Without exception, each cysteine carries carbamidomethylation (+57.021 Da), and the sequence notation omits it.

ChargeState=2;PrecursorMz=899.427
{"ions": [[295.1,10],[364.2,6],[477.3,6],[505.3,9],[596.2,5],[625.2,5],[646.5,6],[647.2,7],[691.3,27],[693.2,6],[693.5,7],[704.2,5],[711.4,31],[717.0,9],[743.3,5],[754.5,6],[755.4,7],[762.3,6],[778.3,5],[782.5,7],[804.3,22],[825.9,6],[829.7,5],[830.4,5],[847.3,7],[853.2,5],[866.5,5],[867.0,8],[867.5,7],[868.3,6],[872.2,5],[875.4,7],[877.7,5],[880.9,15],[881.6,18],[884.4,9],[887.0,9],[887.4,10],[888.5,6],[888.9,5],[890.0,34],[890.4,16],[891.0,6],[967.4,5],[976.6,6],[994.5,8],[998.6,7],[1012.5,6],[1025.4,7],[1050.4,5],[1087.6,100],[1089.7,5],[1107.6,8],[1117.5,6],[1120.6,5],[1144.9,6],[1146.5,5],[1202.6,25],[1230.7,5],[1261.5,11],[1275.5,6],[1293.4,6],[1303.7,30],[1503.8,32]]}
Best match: FM[Oxidation]SLTDPSVLGEGETAK (near certain)
Mods: oxidation on M2; Chemical formula: C77H124N18O29S; Monoisotopic mass: 1796.8502 Da; Protein: Histidine kinase/HSP90-like ATPase domain-containing protein (AB1Y20_016656, A0AB34ICA3); Protein positions: 92-108; Species: Prymnesium parvum; Measured neutral mass: 1796.839 Da
Peaks accounted for: b2 295.1, b3-H2O 364.2, b4-H2O 477.3, y5 505.3, b5 596.2, y7 691.3, b6 711.4, y8 804.3, y16++ 825.9, a8 867.5, parent-H2O++ 890.0, b9-H2O 976.6, b9 994.5, y11 1087.6, b10 1107.6, b11-H2O 1146.5, y12 1202.6, y13 1303.7, y15 1503.8

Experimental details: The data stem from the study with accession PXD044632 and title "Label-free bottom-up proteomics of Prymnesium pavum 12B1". Material from Prymnesium parvum was analysed. Proteolytic enzyme: trypsin. Spectra were recorded on Orbitrap Fusion using CID fragmentation. Fragment masses are of low resolution, good to about 0.5 m/z.